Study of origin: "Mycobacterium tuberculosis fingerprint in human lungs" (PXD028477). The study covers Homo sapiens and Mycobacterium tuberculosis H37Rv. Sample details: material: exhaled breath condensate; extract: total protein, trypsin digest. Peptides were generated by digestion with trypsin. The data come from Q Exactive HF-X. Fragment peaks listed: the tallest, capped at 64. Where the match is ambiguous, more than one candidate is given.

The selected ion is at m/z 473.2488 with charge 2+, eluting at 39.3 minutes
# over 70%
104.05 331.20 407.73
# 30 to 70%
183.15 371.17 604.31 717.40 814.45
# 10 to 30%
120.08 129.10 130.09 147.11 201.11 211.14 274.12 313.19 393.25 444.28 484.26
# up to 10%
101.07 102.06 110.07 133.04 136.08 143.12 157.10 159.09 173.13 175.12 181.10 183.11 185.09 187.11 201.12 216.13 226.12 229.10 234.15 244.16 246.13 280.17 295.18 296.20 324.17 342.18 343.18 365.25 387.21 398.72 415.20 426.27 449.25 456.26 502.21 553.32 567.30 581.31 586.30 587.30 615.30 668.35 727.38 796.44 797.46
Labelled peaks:
y1: 147.11
y2: 234.15
y3: 331.20
y4: 444.28
y5: 604.31
y6: 717.40
y7: 814.45
y7^2: 407.73
b2: 229.10
b3: 342.18
b4: 502.21
b5: 615.30
y1-18: 129.10
y1-17: 130.09
y2-18: 216.13
y3-18: 313.19
y4-18: 426.27
y5-18: 586.30
y7-18: 796.44
y7-18^2: 398.72
b3-18: 324.17
a2: 201.11
internal-PS-28: 157.10
internal-PI-28: 183.15
internal-PS: 185.09
internal-PI: 211.14
internal-IC[Carbamidomethyl]-28: 246.13
internal-IC[Carbamidomethyl]: 274.12
internal-PIC[Carbamidomethyl]: 371.17
internal-IC[Carbamidomethyl]L: 387.21
internal-PIC[Carbamidomethyl]L: 484.26
internal-PIC[Carbamidomethyl]LP: 581.31
internal-PIC[Carbamidomethyl]LPS: 668.35
Imm-M: 104.05
Imm-C(cam): 133.04
Top candidate: MPIC[Carbamidomethyl]LPSK
Match confidence: near certain, 99%
Elemental formula: C41H72N10O11S2
Theoretical neutral mass: 944.4823 Da
Intensity explained: 85%
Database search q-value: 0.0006
Specificity: one end was not made by the enzyme